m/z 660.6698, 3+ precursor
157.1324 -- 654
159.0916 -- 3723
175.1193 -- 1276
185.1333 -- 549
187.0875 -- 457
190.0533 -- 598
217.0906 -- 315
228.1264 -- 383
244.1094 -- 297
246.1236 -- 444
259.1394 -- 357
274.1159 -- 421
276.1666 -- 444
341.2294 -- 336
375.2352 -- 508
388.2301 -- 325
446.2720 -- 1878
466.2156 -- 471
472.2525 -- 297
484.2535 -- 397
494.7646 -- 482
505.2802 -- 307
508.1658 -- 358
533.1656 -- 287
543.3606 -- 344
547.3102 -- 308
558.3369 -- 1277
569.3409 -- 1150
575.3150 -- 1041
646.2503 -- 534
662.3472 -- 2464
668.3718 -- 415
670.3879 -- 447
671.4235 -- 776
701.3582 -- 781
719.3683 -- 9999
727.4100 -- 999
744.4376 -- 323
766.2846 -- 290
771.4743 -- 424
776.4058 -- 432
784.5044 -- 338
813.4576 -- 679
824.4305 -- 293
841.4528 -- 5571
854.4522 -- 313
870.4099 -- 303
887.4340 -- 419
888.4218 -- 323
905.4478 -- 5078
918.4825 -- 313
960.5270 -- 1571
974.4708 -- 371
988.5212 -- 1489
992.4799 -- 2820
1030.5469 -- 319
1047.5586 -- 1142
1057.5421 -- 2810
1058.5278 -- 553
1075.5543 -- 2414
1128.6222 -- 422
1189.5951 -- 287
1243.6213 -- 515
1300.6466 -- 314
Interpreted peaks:
175.1193: y1
276.1666: y2
375.2352: y3
446.2720: y4
575.3150: y5
662.3472: y6
719.3683: y7
905.4478: y8
992.4799: y9
341.2294: b3
569.3409: b5
670.3879: b6
727.4100: b7
841.4528: b8
988.5212: b9
494.7646: b9 2+
1075.5543: b10
259.1394: y2-NH3
701.3582: y7-H2O
887.4340: y8-H2O
888.4218: y8-NH3
974.4708: y9-H2O
824.4305: b8-NH3
1057.5421: b10-H2O
1058.5278: b10-NH3
1243.6213: b11-H2O
1300.6466: b12-H2O
157.1324: a2
813.4576: a8
960.5270: a9
1047.5586: a10
244.1094: internal WG
159.0916: imm. W
Shortlist:
#1 ALRLDTGNFSWGSEAVTR - 99%
Modifications: none; Theoretical neutral mass: 1978.9861 Da; Error: +0.7 ppm; Explained intensity: 80%; Backbone bonds with an ion: 14 of 17; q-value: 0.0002; Order taken from the database: A1-R3, L4-D5

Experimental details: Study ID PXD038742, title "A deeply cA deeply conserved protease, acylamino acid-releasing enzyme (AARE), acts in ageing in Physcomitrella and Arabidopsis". Sample conditions: organism: Physcomitrella patens. Digestion: trypsin. For these measurements the instrument was Q Exactive.